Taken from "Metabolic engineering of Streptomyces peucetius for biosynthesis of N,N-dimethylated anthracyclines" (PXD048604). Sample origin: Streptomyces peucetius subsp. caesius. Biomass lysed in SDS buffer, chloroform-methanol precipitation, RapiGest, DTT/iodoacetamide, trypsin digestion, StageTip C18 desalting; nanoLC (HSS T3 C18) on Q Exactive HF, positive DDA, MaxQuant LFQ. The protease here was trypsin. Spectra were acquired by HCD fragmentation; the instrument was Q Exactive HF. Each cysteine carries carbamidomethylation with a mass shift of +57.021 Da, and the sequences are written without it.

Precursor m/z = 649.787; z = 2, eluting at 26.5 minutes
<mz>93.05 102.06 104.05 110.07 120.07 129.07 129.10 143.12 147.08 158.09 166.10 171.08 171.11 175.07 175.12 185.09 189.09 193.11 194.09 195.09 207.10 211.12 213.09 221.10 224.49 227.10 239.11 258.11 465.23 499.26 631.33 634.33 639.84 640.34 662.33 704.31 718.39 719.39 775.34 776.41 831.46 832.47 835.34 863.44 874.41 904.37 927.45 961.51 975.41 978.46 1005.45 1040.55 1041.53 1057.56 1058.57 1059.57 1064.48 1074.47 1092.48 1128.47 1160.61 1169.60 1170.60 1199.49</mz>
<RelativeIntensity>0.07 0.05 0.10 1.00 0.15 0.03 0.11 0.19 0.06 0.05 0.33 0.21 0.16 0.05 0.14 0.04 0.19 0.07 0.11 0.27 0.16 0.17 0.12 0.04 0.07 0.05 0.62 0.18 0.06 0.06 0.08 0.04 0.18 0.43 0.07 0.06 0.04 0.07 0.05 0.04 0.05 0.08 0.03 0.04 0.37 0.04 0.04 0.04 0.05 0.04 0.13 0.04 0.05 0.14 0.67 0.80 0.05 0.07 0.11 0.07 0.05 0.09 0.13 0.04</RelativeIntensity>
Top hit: VAGDRYPDMSST
Probability: 99%
Formula: C53H83N15O21S
Calculated mass: 1297.5609 Da
Matched intensity: 22%
Bonds covered: 8 of 11
Source protein: Aldo/keto reductase (OGH68_10775, A0ABY6I4U2)
Position in protein: 321-332
Species: Streptomyces peucetius
Cleavage: one end was not made by the enzyme
Order not fixed by the main ion series: G3-R5, P7-D8
Fragment annotation:
mz,ion
102.06,y1-H2O
104.05,immonium M
120.07,y1
143.12,a2
171.11,b2
189.09,y2-H2O
207.10,y2
499.26,b5
634.33,a6
662.33,b6
874.41,b8
1005.45,b9
1064.48,a10
1074.47,b10-H2O
1092.48,b10
1128.47,y10
1199.49,y11